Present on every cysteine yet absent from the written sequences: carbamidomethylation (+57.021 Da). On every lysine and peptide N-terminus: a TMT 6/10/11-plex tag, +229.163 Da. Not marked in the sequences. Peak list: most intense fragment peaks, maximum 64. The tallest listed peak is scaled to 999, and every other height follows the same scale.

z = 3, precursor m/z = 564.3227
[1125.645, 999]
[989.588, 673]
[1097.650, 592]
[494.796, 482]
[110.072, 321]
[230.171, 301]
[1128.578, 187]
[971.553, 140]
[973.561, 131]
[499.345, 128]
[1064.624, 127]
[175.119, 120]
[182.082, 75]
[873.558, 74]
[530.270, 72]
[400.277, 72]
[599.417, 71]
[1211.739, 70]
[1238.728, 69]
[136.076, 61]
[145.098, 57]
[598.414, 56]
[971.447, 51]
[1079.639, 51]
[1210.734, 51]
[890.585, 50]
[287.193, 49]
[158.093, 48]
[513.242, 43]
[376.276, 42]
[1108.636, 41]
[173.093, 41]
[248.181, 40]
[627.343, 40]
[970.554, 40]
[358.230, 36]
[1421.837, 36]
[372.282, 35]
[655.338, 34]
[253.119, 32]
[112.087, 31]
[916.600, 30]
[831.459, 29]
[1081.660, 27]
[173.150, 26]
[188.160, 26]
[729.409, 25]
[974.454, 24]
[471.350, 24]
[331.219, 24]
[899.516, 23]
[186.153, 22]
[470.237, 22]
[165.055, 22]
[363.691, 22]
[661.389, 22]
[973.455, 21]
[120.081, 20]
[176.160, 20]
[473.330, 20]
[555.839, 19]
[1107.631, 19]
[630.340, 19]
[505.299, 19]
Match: TANKDHLVTAY - 99%
Mods: only the fixed ones | Cleavages seen: 7 of 10 | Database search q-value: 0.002 | From protein: Peptidyl-prolyl cis-trans isomerase FKBP3 (FKBP3, Q00688) | Position in protein: 53-63 | Protein's organism: Homo sapiens | Neutral mass: 1689.946 Da | Peptide ends: one end was not made by the enzyme | Order taken from the database: A2-K4, V8-T9
Ion assignments: 110.072 -> imm H, 136.076 -> imm Y, 182.082 -> y(1), 230.171 -> whole tag, 253.119 -> y(2), 331.219 -> b(1), 494.796 -> b(5) 2+, 873.558 -> b(4), 971.553 -> b(5)-NH3, 1097.650 -> a(6), 1107.631 -> b(6)-H2O, 1125.645 -> b(6), 1210.734 -> a(7), 1211.739 -> a(7) iso1, 1238.728 -> b(7)

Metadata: The analysed material came from Homo sapiens. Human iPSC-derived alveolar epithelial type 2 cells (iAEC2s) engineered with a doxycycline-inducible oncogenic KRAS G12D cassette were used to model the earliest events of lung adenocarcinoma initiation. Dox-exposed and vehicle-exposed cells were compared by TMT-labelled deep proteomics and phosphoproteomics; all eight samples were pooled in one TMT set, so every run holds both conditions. Recorded for this sample: strain: iPSC line with NKX2-1 GFP and SFTPC tdTomato reporters; material: iPSC-derived alveolar epithelial type 2 cells; genotype: doxycycline-inducible KRAS G12D in AAVS1; extract: whole proteome; tmt mix: doxycycline vs vehicle. The proteins were cleaved with trypsin. The data come from Q Exactive HF-X. Peaks come from MaxQuant's processed lists, in which most multiply charged fragments are given as 1+.